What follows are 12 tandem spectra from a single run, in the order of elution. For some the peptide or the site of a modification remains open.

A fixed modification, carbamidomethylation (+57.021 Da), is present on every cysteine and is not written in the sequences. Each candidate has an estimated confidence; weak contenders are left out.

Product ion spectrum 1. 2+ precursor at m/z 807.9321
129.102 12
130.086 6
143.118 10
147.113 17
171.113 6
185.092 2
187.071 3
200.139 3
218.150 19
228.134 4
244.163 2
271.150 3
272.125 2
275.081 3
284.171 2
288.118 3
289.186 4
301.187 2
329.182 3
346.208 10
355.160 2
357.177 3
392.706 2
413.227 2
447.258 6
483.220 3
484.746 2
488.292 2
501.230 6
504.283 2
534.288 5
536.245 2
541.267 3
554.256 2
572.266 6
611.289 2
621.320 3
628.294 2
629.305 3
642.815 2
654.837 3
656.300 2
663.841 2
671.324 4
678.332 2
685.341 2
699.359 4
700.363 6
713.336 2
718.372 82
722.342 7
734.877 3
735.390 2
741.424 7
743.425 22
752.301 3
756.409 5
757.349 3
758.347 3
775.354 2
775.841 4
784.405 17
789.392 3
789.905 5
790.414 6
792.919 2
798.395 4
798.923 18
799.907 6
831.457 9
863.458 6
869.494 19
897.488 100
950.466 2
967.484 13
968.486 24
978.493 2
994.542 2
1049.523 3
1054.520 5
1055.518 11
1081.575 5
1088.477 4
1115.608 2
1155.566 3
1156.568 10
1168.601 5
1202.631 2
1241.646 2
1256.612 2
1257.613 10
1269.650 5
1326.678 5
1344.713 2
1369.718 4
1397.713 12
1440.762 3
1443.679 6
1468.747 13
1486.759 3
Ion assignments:
147.11,y1
218.15,y2
289.19,y3
346.21,y4
447.26,y5
534.29,y6
621.32,y7
718.37,y8
831.46,y9
1115.61,y12
1202.63,y13
1344.71,y15
271.15,b3
413.23,b5
671.32,b8
784.41,b9
392.71,b9^2
897.49,b10
994.54,b11
1081.58,b12
1168.60,b13
1269.65,b14
1326.68,b15
663.84,b15^2
1397.71,b16
699.36,b16^2
1468.75,b17
734.88,b17^2
129.10,y1-H2O
130.09,y1-NH3
200.14,y2-H2O
329.18,y4-NH3
700.36,y8-H2O
654.84,b15-H2O^2
756.41,a9
869.49,a10
1369.72,a16
1440.76,a17
798.92,prec-H2O^2
185.09,PS internal
228.13,NI internal
272.13,PSS internal
501.23,PSSTGA internal
Peptide call: GGRAASGNIIPSSTGAAK (confident, 99%)
Elemental formula: C66H115N23O24
Backbone bonds with an ion: 13 of 17
Residues the ladder does not order: G1-R3, G7-N8
Further peaks fit a co-eluting peptide: NCYKADPAYGTGVAK (2+, m/z 807.88): b2 275.08, b6 752.30, y9 863.46, y10 978.49, y11 1049.52

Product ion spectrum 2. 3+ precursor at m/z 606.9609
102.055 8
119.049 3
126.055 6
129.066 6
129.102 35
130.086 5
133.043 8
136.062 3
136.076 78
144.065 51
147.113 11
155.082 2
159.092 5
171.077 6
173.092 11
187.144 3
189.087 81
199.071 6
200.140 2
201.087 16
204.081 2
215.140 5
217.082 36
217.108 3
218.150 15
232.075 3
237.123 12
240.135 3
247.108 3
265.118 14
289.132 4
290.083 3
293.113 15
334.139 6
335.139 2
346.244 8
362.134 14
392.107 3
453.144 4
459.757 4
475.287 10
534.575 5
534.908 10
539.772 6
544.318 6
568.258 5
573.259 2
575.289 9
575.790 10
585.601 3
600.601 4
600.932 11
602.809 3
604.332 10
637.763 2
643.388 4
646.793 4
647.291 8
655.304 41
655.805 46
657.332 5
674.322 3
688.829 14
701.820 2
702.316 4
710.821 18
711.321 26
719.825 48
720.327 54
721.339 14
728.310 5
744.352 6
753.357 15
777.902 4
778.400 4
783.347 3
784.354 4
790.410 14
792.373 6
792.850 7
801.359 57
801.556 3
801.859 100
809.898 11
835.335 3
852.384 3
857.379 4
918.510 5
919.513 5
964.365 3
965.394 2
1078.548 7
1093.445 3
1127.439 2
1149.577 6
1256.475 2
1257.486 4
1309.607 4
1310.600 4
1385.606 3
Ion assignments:
544.32,y5
643.39,y6
602.81,y11^2
688.83,y13^2
753.36,y14^2
809.90,y15^2
201.09,b2
744.35,y14-H2O^2
777.90,y15-CH4SO^2
173.09,a2
102.06,imm E
778.40,y15-CH4SO^2+i
Peptide call: AEIEGDM[+15.9949]GDNKVGLQAR (fairly confident, 90%)
Elemental formula: C73H123N23O29S
Backbone bonds with an ion: 6 of 16
Residues the ladder does not order: A1-E2, G5-D6, M7-K11, G13-R17
Further peaks fit a co-eluting peptide: DTYECACKWEEKAK (3+, m/z 606.60): y1 147.11, b2 217.08, y2 218.15, y3 346.24, y4 475.29, y5 604.33, y6 790.41, y7 918.51, y9 1149.58, y10 1309.61

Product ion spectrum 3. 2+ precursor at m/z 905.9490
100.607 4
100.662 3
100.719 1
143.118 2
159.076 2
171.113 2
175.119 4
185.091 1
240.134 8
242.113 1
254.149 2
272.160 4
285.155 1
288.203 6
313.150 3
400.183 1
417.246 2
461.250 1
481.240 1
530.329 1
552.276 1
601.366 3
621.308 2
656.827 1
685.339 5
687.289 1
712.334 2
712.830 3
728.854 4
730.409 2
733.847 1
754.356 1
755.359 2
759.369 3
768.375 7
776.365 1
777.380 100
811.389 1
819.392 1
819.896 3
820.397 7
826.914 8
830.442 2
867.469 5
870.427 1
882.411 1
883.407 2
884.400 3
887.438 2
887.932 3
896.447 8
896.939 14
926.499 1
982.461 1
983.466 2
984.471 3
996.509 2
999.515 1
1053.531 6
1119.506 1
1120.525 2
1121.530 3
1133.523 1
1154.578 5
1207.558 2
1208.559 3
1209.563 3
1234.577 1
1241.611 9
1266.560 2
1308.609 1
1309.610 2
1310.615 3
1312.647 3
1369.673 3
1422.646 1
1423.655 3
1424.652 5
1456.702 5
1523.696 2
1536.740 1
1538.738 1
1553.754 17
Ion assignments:
175.12,y1
288.20,y2
417.25,y3
530.33,y4
601.37,y5
730.41,y6
867.47,y7
996.51,y8
1053.53,y9
1154.58,y10
1241.61,y11
621.31,y11^2
1312.65,y12
656.83,y12^2
1369.67,y13
685.34,y13^2
1456.70,y14
728.85,y14^2
1553.75,y15
777.38,y15^2
826.91,y16^2
870.43,y17^2
159.08,b2
1523.70,b16
1536.74,y15-NH3
768.38,y15-H2O^2
240.13,b3-H2O
481.24,b6-H2O
552.28,b7-H2O
896.94,prec-H2O^2
185.09,PS internal
242.11,PSG internal
313.15,PSGA internal
400.18,PSGAS internal
Peptide call: ASVPSGASTGEHEALELR (confident, 99%)
Elemental formula: C75H123N23O29
Backbone bonds with an ion: 17 of 17
Residues the ladder does not order: none

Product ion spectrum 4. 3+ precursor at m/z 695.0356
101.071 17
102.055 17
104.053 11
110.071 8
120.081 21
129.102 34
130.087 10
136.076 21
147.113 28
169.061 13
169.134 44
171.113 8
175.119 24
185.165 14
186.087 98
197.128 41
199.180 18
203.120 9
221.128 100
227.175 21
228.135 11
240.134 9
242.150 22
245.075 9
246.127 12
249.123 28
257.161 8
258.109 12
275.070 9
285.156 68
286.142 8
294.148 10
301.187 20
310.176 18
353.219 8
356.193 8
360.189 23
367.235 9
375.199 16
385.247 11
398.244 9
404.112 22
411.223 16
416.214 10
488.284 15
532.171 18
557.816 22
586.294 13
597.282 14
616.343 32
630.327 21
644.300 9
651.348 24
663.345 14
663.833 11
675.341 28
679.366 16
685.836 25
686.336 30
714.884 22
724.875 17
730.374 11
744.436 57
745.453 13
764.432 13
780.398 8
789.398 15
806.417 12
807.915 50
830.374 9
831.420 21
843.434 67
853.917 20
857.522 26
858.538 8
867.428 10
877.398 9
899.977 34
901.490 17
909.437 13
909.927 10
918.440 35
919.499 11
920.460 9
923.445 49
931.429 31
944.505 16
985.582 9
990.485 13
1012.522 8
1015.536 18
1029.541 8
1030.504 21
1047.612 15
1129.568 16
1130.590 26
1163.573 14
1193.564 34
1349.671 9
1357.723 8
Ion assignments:
147.11,y1
651.35,y6
764.43,y7
901.49,y8
1029.54,y9
1130.59,y10
1357.72,y13
679.37,y13^2
714.88,y14^2
807.92,y16^2
843.43,y17^2
899.98,y18^2
186.09,b2
285.16,b3
398.24,b4
129.10,y1-H2O
130.09,y1-NH3
1012.52,y9-NH3
169.06,b2-NH3
257.16,a3
228.14,GGI internal
242.15,IAG internal
258.11,AGE internal
101.07,imm Q
102.06,imm E
110.07,imm H
136.08,imm Y
Peptide call: ANVIAGEAGGITQHIGAYNVK (confident, 99%)
Elemental formula: C91H147N27O29
Backbone bonds with an ion: 12 of 20
Residues the ladder does not order: A1-N2, G6-E7, G9-I11, G16-V20

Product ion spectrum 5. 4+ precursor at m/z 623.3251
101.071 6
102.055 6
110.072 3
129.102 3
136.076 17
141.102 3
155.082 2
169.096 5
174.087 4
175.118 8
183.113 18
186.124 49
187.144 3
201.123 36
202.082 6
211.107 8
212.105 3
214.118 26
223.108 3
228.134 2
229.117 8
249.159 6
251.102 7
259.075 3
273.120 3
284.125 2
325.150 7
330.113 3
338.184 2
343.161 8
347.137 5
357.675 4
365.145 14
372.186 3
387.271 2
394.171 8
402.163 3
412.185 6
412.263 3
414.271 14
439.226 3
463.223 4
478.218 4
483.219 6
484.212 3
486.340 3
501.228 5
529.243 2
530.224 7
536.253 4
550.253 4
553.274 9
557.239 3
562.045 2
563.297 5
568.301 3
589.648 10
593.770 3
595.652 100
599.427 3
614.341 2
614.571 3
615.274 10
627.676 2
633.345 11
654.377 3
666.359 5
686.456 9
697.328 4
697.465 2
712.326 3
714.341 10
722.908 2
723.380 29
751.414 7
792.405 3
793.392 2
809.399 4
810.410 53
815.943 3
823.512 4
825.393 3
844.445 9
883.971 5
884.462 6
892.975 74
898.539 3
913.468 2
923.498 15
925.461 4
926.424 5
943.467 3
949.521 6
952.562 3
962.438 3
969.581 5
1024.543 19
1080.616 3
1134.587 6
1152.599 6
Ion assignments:
175.12,y1
387.27,y3
486.34,y4
599.43,y5
686.46,y6
823.51,y7
412.26,y7^2
952.56,y8
1080.62,y9
654.38,y11^2
722.91,y12^2
751.41,y13^2
815.94,y14^2
844.45,y15^2
563.30,y15^3
892.98,y16^2
595.65,y16^3
949.52,y17^2
633.35,y17^3
229.12,b2
343.16,b3
883.97,y16-H2O^2
884.46,y16-NH3^2
211.11,b2-H2O
325.15,b3-H2O
412.19,b4-H2O
697.33,b13-NH3^2
825.39,b15-H2O^2
102.06,a1
201.12,a2
155.08,PG internal
174.09,NS-CO internal
202.08,NS internal
223.11,SY-CO internal
228.13,NL internal
251.10,SY internal
284.13,PGE internal
347.14,NSY-H2O internal
365.15,NSY internal
101.07,imm Q
110.07,imm H
136.08,imm Y
Peptide call: EVNSYIPGEGHNLQEHSIVLVR (confident, 99%)
Elemental formula: C109H172N32O35
Backbone bonds with an ion: 17 of 21
Residues the ladder does not order: E1-V2, S4-Y5, N12-L13, L20-V21
Further peaks fit a co-eluting peptide: NVESANVQTLSGLNTYR (3+, m/z 622.65): b2 214.12, y2 338.18, b5 501.23, y4 553.27, b6 615.27, y5 666.36, b7 714.34, y6 723.38, y7 810.41, y8 923.50, y9 1024.54, y10 1152.60

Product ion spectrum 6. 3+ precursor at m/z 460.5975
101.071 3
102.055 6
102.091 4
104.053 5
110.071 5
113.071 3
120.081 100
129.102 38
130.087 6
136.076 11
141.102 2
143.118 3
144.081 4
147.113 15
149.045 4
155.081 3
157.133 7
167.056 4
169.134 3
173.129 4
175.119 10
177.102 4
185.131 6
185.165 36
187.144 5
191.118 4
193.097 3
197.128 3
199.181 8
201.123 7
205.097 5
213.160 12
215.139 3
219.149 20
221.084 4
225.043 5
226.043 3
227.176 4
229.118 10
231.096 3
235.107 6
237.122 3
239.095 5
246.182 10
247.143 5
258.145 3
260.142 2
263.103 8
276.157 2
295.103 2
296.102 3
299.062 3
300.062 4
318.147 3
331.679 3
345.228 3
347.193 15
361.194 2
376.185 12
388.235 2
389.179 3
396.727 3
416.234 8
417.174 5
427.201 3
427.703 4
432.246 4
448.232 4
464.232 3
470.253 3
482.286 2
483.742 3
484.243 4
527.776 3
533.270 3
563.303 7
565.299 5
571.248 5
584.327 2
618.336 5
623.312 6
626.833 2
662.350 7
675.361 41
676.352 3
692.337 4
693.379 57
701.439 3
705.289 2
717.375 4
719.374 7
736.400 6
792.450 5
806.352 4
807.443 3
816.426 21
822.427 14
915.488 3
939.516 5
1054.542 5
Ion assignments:
175.12,y1
345.23,y3
482.29,y4
693.38,y6
347.19,y6^2
792.45,y7
396.73,y7^2
939.52,y8
1054.54,y9
527.78,y9^2
213.16,b2
676.35,y6-NH3
185.17,a2
376.19,IDF internal
448.23,VPNH internal
110.07,imm H
120.08,imm F
Peptide call: VIIDFVPNHVAR (confident, 99%)
Elemental formula: C64H102N18O16
Backbone bonds with an ion: 8 of 11
Residues the ladder does not order: V1-I2, P7-N8, V10-A11
Further peaks fit a co-eluting peptide: FGMKVPGPGFDVK (3+, m/z 460.25): y1 147.11, b2 205.10, y2 246.18, b4 464.23, b5 563.30, y5 565.30, y6 662.35, b7 717.38, y7 719.37, y8 816.43, y9 915.49

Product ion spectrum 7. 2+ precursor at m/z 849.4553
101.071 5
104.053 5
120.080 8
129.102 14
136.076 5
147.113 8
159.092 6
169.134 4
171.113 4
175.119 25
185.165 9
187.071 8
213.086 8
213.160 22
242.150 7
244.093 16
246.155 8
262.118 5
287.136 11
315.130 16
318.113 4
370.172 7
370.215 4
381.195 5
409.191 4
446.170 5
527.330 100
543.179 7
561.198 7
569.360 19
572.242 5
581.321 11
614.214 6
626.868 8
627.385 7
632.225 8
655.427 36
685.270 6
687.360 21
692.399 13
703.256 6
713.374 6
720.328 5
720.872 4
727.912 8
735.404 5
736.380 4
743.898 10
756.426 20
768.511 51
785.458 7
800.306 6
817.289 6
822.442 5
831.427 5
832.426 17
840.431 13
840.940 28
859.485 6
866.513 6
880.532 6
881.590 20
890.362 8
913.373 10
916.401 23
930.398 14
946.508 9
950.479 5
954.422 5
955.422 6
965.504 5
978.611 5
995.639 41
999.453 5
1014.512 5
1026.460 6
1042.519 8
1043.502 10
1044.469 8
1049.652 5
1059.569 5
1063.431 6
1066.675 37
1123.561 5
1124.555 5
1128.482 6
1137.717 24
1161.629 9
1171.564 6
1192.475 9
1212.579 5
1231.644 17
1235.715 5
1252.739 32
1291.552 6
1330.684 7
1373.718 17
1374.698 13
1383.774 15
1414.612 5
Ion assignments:
175.12,y1
246.16,y2
527.33,y5
655.43,y6
768.51,y7
881.59,y8
995.64,y9
1066.68,y10
1137.72,y11
569.36,y11^2
1252.74,y12
626.87,y12^2
1383.77,y13
692.40,y13^2
727.91,y14^2
756.43,y15^2
187.07,b2
244.09,b3
315.13,b4
446.17,b5
561.20,b6
930.40,b10
978.61,y9-NH3
1049.65,y10-NH3
1235.72,y12-NH3
685.27,b8-H2O
913.37,b10-NH3
1026.46,b11-NH3
287.14,a4
840.94,prec-NH3^2
318.11,AMD internal
104.05,imm M
Peptide call: GEGAMDAANILKPALAR (confident, 99%)
Elemental formula: C72H124N22O23S
Backbone bonds with an ion: 13 of 16
Residues the ladder does not order: G1-E2, P13-L15

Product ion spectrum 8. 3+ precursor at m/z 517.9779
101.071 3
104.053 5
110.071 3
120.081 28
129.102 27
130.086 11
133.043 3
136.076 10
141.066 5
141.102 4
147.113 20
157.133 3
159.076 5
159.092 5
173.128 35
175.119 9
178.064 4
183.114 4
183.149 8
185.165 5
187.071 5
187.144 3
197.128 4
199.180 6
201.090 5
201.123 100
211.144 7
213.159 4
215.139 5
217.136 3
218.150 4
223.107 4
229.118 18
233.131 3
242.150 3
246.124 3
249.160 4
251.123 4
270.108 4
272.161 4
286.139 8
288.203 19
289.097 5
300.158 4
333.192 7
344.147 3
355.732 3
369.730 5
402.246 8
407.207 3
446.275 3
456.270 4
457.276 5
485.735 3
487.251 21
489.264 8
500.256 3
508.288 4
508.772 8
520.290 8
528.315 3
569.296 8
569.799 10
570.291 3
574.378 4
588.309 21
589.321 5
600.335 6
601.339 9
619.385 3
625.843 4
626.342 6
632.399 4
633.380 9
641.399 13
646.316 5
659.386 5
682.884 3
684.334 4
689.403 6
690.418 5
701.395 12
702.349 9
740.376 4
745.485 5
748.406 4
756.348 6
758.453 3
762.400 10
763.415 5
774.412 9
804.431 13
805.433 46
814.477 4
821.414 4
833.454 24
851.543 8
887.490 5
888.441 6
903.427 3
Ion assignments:
175.12,y1
288.20,y2
402.25,y4
588.31,y6
701.40,y7
814.48,y8
456.27,y9^2
528.32,b6
641.40,b7
369.73,b8^2
851.54,b9
689.40,b15^2
157.13,a2
Peptide call: ALKGTGIPLIADGGLR (fairly confident, 90%)
Elemental formula: C69H122N20O20
Backbone bonds with an ion: 8 of 15
Residues the ladder does not order: A1-G6, A11-D12

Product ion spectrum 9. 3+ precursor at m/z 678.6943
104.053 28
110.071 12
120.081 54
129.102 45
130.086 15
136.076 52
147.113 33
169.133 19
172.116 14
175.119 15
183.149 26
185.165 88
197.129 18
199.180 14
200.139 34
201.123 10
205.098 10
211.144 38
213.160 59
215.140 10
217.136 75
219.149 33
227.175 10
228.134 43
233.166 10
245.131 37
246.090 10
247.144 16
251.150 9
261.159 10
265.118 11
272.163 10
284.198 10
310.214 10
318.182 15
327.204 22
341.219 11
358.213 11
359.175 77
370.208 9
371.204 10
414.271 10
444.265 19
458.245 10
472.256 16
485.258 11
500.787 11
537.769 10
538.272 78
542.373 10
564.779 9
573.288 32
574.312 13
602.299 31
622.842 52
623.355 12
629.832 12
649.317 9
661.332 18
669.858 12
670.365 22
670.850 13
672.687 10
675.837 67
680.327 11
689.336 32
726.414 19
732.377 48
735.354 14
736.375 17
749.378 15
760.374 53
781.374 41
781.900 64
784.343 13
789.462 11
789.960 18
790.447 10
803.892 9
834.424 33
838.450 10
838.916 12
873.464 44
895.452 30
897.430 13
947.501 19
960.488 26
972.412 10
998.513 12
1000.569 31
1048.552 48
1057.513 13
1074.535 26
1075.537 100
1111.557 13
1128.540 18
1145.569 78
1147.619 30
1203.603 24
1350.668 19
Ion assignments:
147.11,y1
649.32,y6
834.42,y8
1075.54,y11
538.27,y11^2
1203.60,y13
602.30,y13^2
1350.67,y14
675.84,y14^2
732.38,y15^2
781.90,y16^2
838.45,y17^2
245.13,b2
359.18,b3
472.26,b4
129.10,y1-H2O
130.09,y1-NH3
760.37,y7-NH3
960.49,y10-H2O
1057.51,y11-H2O
564.78,y12-H2O^2
217.14,a2
444.27,a4
672.69,prec-H2O^3
318.18,IFG internal
327.20,NIV internal
341.22,LNI internal
104.05,imm M
120.08,imm F
Peptide call: MLNIVIFGAPGSGKGTQSEK (confident, 99%)
Elemental formula: C89H148N24O28S
Backbone bonds with an ion: 10 of 19
Source protein: Adenylate kinase (adk, A0AB37MC61)
Residues the ladder does not order: M1-L2, G8-A9, P10-S12, G13-K14, G15-E19
Further peaks fit a co-eluting peptide: LPVTLVDESLGSK (2+, m/z 679.38): b2 211.14, b3 310.21, y7 735.35, y9 947.50, y10 1048.55, y11 1147.62

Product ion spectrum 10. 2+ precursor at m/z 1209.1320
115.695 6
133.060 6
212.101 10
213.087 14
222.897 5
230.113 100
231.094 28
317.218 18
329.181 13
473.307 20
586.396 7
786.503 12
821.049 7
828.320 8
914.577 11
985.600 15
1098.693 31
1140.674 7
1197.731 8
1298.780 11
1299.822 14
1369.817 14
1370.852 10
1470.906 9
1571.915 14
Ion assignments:
317.22,y3
473.31,y5
586.40,y6
786.50,y8
914.58,y9
985.60,y10
1098.69,y11
1298.78,y13
1369.82,y14
1470.91,y15
1571.92,y16
828.32,b9-H2O
329.18,QSI internal
Peptide call: TNDNAGDGTTTATVLAQSIIGVGLK (fairly confident, 90%)
Elemental formula: C101H173N29O39
Backbone bonds with an ion: 11 of 24
Source protein: Chaperonin GroEL (groEL, A6LIG0)
Residues the ladder does not order: T1-T9, T13-V14, S18-I19, G21-V22, G23-K25

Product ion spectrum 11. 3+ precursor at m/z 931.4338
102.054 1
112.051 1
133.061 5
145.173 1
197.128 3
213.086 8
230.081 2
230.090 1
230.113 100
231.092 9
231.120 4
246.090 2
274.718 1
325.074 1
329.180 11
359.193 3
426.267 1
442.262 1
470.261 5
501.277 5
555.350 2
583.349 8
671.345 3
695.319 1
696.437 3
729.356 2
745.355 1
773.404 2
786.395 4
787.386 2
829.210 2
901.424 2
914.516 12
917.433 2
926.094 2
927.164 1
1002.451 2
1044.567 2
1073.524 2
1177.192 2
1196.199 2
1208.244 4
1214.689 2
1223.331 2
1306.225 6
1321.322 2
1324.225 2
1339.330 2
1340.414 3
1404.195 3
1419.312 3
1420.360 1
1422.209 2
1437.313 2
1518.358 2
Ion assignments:
501.28,y4
786.40,y7
901.42,y8
1002.45,y9
1073.52,y10
246.09,b2
Peptide call: NMVTGAAQM[+15.9949]DGAIIVCAATDGPMPQTR (tentative, 55%) / NM[+15.9949]VTGAAQMDGAIIVCAATDGPMPQTR (doubtful, 5%) / other (tentative, 40%)
Positional isomers that this scan does not fully resolve.

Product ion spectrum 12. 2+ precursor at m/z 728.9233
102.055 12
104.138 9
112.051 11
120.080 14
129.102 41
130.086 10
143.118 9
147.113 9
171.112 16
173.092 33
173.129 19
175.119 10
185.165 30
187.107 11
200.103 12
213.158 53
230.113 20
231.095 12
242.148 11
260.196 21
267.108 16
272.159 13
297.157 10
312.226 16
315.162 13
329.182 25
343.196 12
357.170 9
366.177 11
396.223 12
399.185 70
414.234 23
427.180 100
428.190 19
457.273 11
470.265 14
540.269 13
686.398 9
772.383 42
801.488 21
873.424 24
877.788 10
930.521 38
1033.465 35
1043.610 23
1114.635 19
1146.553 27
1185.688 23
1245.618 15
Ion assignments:
260.20,y2
801.49,y9
930.52,y10
1043.61,y11
1114.64,y12
1185.69,y13
173.09,b2
272.16,b3
343.20,b4
414.23,b5
396.22,b5-H2O
200.10,AAG internal
242.15,AVA internal
102.06,imm E
Peptide call: TAVAAIEAAGGSVVKL (fairly confident, 90%)
Elemental formula: C64H113N17O21
Backbone bonds with an ion: 7 of 15
Source protein: Large ribosomal subunit protein uL15 (rplO, A0A139L2T5)
Residues the ladder does not order: T1-A2, A8-V14, K15-L16

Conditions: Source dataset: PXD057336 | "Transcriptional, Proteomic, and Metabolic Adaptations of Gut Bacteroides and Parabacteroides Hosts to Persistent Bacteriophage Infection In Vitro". The proteins underwent trypsin digestion. Tandem mass spectra were obtained on Orbitrap Exploris 480 by means of HCD fragmentation.